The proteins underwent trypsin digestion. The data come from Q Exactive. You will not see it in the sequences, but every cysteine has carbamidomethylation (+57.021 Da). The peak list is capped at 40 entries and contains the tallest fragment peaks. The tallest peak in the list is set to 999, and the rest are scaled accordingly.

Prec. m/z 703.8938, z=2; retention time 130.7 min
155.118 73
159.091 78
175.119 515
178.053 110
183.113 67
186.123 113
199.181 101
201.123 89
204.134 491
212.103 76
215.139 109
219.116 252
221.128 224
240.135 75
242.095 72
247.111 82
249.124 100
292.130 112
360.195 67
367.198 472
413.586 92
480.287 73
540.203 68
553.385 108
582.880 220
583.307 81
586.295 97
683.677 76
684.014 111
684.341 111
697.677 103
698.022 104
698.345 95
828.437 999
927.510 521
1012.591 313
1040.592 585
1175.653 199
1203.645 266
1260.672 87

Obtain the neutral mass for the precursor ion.
1405.773 Da, obtained as 2 × (m/z − 1.00728).

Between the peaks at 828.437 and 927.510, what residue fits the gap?
The separation is 99.073, consistent with valine (V) at residue mass 99.068.

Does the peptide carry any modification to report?
No, nothing to report.

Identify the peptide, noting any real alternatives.
RLVALCDVLYGK
Probability: 0.99

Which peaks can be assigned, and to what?
204.134 (y2) | 367.198 (y3) | 480.287 (y4) | 553.385 (b5) | 828.437 (b7) | 927.510 (b8) | 1040.592 (b9) | 1203.645 (b10) | 1260.672 (b11) | 186.123 (y2-H2O) | 1012.591 (a9) | 1175.653 (a10)

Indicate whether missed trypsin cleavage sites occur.
Yes, 1: after R1.

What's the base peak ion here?
m/z 828.437, ion b7, the first 7 residues (RLVALCD), charge 1+.